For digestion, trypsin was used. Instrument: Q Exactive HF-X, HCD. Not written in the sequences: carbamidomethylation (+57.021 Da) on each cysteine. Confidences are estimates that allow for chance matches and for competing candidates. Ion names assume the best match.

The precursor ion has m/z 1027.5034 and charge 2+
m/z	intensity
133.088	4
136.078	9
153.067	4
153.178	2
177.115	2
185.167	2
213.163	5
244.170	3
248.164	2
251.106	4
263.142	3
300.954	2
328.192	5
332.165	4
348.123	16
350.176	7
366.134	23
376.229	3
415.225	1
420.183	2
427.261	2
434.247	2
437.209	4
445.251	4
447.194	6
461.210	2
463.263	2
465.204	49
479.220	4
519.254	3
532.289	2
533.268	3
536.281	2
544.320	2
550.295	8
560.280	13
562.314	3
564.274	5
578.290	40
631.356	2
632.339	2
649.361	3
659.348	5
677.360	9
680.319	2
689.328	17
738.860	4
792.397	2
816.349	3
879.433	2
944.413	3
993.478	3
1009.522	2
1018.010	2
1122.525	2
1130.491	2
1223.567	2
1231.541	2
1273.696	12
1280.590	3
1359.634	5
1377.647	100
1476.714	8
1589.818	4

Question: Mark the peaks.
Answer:
248.164	y2
434.247	y3
792.397	y6
879.433	y7
993.478	y8
1122.525	y9
1223.567	y10
1280.590	y11
1377.647	y12
689.328	y12 2+
1476.714	y13
738.860	y13 2+
366.134	b3
465.204	b4
578.290	b5
677.360	b6
1359.634	y12-H2O
680.319	y12-H2O 2+
348.123	b3-H2O
447.194	b4-H2O
560.280	b5-H2O
659.348	b6-H2O
437.209	a4
550.295	a5
649.361	a6
185.167	internal VL-CO
213.163	internal VL
251.106	internal SY
263.142	internal YV
332.165	internal SYV-H2O
350.176	internal SYV
376.229	internal YVL
463.263	internal SYVL
136.078	Y immonium

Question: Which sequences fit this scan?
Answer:
  DSYVLVPGTENSTEQWTK (prob. 99%)

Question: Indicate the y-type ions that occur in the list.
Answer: y2, y3, y6, y7, y8, y9, y10, y11, y12 and y13.

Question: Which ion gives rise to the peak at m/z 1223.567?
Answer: The peak at m/z 1223.567 belongs to y10, i.e. the last 10 residues (TENSTEQWTK), charge 1+.

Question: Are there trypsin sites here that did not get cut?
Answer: Zero missed sites.